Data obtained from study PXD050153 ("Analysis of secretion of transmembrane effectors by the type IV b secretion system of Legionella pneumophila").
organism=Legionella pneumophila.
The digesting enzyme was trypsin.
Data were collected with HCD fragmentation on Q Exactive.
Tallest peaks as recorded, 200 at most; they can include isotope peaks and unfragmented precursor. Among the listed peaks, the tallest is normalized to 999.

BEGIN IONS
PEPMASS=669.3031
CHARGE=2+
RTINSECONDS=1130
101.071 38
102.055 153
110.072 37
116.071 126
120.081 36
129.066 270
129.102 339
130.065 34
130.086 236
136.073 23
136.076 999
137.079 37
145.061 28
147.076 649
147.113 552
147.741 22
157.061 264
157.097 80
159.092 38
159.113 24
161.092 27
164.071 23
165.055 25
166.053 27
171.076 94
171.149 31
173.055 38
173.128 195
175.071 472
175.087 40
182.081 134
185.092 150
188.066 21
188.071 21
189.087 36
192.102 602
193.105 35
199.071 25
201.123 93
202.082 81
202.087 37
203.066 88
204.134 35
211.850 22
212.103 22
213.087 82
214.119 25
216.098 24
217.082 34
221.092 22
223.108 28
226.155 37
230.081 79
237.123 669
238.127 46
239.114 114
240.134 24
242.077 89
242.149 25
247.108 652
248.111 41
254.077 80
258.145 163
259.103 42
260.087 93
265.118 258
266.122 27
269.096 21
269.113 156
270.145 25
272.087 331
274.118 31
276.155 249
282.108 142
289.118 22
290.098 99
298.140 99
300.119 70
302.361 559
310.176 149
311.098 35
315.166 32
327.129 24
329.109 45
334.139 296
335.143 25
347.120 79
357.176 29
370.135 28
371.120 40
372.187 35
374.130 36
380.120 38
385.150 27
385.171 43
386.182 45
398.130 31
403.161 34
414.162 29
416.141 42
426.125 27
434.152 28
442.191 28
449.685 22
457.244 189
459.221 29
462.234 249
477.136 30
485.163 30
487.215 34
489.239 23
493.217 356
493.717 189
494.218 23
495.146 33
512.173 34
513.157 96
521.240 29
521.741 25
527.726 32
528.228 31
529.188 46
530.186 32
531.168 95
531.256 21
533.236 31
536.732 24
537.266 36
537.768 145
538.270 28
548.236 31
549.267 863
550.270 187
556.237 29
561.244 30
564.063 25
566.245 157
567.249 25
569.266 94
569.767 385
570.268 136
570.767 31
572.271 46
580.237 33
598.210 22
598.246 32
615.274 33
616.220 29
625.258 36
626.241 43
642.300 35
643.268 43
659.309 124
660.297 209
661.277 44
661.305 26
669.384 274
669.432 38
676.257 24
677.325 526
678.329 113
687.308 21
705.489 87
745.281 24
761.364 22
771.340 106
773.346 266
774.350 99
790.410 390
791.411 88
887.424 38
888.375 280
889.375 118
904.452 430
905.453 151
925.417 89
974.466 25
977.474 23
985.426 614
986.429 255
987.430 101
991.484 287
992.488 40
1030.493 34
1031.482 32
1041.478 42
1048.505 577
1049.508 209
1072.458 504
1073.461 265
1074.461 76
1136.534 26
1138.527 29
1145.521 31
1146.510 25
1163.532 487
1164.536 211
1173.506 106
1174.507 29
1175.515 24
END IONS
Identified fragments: y(1) +K = 147.113; y(2) +E = 276.155; y(3) +W = 462.234; y(4) +S = 549.267; y(5) +Q = 677.325; y(6) +I = 790.410; y(7) +N = 904.452; y(8) +S = 991.484; y(9) +G = 1048.505; y(10) +D = 1163.532; b(2) +SS = 175.071; b(3) +D = 290.098; b(4) +G = 347.120; b(5) +S = 434.152; b(7) +NI = 661.277; y(1)-H2O = 129.102; y(1)-NH3 = 130.086; y(2)-H2O = 258.145; y(4)-H2O = 531.256; y(5)-H2O = 659.309; y(7)-NH3 = 887.424; y(8)-NH3 = 974.466; y(9)-H2O = 1030.493; y(9)-NH3 = 1031.482; y(10)-H2O = 1145.521; y(10)-NH3 = 1146.510; b(2)-H2O = 157.061; b(3)-H2O = 272.087; b(4)-H2O = 329.109; b(5)-H2O = 416.141; b(6)-NH3 = 531.168; b(7)-H2O = 643.268; a(2) = 147.076; parent-H2O²⁺ = 660.297; int GS = 145.061; int DG = 173.055; int SN = 202.082; int SD = 203.066; int QS = 216.098; int SDG-H2O = 242.077; int IQ = 242.149; int GSN = 259.103; int SDG = 260.087; int SW = 274.118; int SNI = 315.166; int GSNI = 372.187; int DGSN = 374.130; int SWE-H2O = 385.150; int SWE = 403.161; Q immonium = 101.071; E immonium = 102.055; W immonium = 159.092; y(4) isotope = 550.270; y(5) isotope = 678.329; y(6) isotope = 791.411; y(7) isotope = 905.453; y(8) isotope = 992.488; y(9) isotope = 1049.508; y(10) isotope = 1164.536
Candidate: SSDGSNIQSWEK
Reliability: tentative, 50%
Lower-ranked matches: SSDGSNLQSWEK (tentative, 50%)
Observed mass: 1336.592 Da